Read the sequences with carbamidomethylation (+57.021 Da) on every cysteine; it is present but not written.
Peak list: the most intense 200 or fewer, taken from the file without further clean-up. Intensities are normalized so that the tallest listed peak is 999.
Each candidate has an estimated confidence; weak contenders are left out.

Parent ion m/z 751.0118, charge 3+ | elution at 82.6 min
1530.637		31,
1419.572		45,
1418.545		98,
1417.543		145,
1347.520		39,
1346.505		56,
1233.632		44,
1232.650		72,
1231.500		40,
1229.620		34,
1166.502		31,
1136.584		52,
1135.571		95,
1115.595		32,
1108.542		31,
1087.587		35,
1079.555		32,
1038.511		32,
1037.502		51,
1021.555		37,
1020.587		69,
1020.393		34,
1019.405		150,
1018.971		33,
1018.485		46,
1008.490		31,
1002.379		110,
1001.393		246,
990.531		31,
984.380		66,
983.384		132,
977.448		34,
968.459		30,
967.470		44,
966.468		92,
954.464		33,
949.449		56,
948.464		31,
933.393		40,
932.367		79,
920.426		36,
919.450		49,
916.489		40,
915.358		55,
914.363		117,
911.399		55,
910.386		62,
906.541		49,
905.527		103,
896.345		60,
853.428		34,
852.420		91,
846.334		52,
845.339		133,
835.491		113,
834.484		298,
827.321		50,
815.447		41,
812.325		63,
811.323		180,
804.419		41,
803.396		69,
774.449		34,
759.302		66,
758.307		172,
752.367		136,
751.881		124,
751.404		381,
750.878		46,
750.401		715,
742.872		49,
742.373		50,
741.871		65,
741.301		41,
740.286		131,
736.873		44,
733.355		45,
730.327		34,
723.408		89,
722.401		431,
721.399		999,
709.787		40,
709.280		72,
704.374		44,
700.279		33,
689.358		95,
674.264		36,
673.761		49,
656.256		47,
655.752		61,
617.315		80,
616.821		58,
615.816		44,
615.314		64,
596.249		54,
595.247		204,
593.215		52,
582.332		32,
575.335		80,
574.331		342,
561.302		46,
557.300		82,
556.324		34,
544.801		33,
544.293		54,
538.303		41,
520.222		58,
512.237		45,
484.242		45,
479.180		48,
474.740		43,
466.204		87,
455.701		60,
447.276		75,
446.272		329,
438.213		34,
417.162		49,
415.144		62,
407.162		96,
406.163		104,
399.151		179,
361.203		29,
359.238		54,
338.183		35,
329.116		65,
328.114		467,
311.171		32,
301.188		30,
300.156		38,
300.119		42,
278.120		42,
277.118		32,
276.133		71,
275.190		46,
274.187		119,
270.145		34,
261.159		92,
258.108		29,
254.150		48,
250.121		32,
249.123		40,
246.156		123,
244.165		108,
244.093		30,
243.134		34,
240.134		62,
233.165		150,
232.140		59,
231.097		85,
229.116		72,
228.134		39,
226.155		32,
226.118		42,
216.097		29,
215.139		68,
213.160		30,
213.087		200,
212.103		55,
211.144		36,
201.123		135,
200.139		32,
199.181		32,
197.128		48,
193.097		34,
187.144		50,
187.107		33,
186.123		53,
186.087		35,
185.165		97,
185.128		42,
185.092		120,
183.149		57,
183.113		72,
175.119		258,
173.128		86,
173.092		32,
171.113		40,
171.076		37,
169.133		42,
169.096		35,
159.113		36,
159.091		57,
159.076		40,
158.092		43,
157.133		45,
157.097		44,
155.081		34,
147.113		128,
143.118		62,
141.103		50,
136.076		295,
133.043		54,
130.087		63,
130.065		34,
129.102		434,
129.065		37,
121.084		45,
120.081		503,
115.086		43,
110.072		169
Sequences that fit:
1. (+26)-SGSAHEYSSSPDDAIFQSLAR (0.35)
Precursor neutral mass: 2250.014 Da
Ion assignments: 110.072 = immonium H, 120.081 = immonium F, 121.084 = immonium F isotope, 136.076 = immonium Y, 157.097 = SP-CO internal, 157.133 = AI-CO internal, 158.092 = y1-NH3, 159.076 = SA internal, 171.076 = b2, 173.128 = SL-CO internal, 175.119 = y1, 183.113 = SL-H2O internal, 185.092 = SP internal, 185.128 = AI internal, 201.123 = SL internal, 213.087 = PD internal, 216.097 = QS internal, 233.165 = IF-CO internal, 246.156 = y2, 258.108 = b3, 261.159 = IF internal, 276.133 = FQ internal, 300.119 = SPD internal, 300.156 = DAI internal, 328.114 = PDD internal, 329.116 = PDD internal isotope, 359.238 = y3, 361.203 = y6^2, 399.151 = PDDA internal, 415.144 = SPDD internal, 446.272 = y4, 447.276 = y4 isotope, 466.204 = b5, 512.237 = PDDAI internal, 556.324 = y5-H2O, 557.300 = y5-NH3, 574.331 = y5, 575.335 = y5 isotope, 595.247 = b6, 596.249 = b6 isotope, 616.821 = y11^2, 673.761 = b13^2, 674.264 = b13^2 isotope, 700.279 = b14-H2O^2, 704.374 = y6-NH3, 709.280 = b14^2, 709.787 = b14^2 isotope, 721.399 = y6, 722.401 = y6 isotope, 723.408 = y6 2nd isotope, 758.307 = b7, 834.484 = y7, 835.491 = y7 isotope, 845.339 = b8, 905.527 = y8, 914.363 = b9-H2O, 915.358 = b9-H2O isotope, 932.367 = b9, 1001.393 = b10-H2O, 1019.405 = b10, 1135.571 = y10, 1136.584 = y10 isotope, 1346.505 = b13, 1347.520 = b13 isotope, 1417.543 = b14, 1418.545 = b14 isotope, 1530.637 = b15

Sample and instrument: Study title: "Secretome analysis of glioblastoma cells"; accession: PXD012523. Derived from Homo sapiens. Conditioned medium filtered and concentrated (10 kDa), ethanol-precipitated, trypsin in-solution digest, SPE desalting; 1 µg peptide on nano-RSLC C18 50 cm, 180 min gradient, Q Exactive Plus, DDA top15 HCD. Conditions of this sample: strain: LN308 glioblastoma cell line; material: conditioned medium (secretome); medium: serum-free DMEM; extract: ethanol-precipitated proteins, tryptic digest. Peptides were produced with trypsin as the protease. How were the ions fragmented? By HCD.